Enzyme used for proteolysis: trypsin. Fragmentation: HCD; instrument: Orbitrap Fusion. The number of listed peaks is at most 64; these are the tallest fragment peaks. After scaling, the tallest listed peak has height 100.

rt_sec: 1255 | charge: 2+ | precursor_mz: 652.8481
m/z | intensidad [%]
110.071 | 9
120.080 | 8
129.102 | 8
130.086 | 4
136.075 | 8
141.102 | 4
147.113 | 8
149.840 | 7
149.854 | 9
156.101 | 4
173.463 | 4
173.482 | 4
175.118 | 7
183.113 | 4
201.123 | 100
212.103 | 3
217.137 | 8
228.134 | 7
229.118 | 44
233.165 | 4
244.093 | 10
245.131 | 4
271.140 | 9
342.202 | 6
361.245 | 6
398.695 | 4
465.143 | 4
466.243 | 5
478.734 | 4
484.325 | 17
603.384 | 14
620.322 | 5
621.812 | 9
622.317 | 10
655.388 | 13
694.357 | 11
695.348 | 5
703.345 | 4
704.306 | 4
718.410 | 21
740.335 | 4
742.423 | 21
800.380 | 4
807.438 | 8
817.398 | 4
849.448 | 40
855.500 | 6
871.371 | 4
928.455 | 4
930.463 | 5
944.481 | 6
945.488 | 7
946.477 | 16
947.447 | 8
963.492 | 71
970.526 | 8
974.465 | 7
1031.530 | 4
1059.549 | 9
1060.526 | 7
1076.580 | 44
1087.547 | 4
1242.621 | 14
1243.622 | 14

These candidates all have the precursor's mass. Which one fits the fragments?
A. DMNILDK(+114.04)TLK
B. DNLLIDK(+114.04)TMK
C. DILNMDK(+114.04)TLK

C.

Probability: 0.99
Fragment ions:
- 147.113: y1 +K
- 361.245: y3 +TL
- 603.384: y4 +K(+114.04)
- 718.410: y5 +D
- 849.448: y6 +M
- 963.492: y7 +N
- 1076.580: y8 +L
- 229.118: b2 +DI
- 342.202: b3 +L
- 129.102: y1-H2O
- 130.086: y1-NH3
- 945.488: y7-H2O
- 1059.549: y8-NH3
- 201.123: a2
- 228.134: int(LN)